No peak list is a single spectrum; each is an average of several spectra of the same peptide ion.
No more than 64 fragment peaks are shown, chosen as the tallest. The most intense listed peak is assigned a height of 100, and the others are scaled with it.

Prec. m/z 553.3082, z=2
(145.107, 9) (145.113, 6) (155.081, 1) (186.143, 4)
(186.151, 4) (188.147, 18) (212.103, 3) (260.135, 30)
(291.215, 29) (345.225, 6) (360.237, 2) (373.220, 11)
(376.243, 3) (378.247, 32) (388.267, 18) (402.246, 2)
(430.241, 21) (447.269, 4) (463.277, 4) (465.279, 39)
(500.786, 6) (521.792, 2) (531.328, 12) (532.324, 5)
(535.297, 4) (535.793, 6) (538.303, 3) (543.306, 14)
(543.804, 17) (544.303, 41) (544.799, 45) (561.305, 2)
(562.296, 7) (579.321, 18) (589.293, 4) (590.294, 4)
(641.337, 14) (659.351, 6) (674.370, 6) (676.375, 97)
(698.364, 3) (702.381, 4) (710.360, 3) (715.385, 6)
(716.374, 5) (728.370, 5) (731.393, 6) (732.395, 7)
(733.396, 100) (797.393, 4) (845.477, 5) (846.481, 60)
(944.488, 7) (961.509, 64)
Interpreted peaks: 733.396: y(6) | 676.375: y(5) | 846.481: y(7) | 544.799: parent-NH3++ | 544.303: parent-H2O++ | 465.279: y(3) | 378.247: y(2) | 260.135: b(1) | 291.215: y(1) | 430.241: b(3) | 579.321: y(4) | 641.337: b(5) | 373.220: b(2) | 145.107: tag ion | 562.296: y(4)-NH3 | 659.351: y(5)-NH3 | 345.225: a(2) | 715.385: y(6)-H2O | 716.374: y(6)-NH3 | 728.370: b(6) | 797.393: b(7)-H2O | 447.269: y(3)-H2O | 212.103: PN internal | 710.360: b(6)-H2O | 360.237: y(2)-H2O | 561.305: y(4)-H2O | 402.246: a(3) | 155.081: GP internal
Ranked matches: {"[+144.1021]-DLGPNSSK[+144.1021]": 0.99}
Mods: an iTRAQ 4-plex tag on the N-terminus and an iTRAQ 4-plex tag on K8
Molecular formula: C41[13C]6H80N12[15N]2O16
Calculated monoisotopic mass: 1104.6019 Da
Bond coverage: 7 of 7

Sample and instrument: Species: Plasmodium falciparum. Precursor fragmentation: HCD.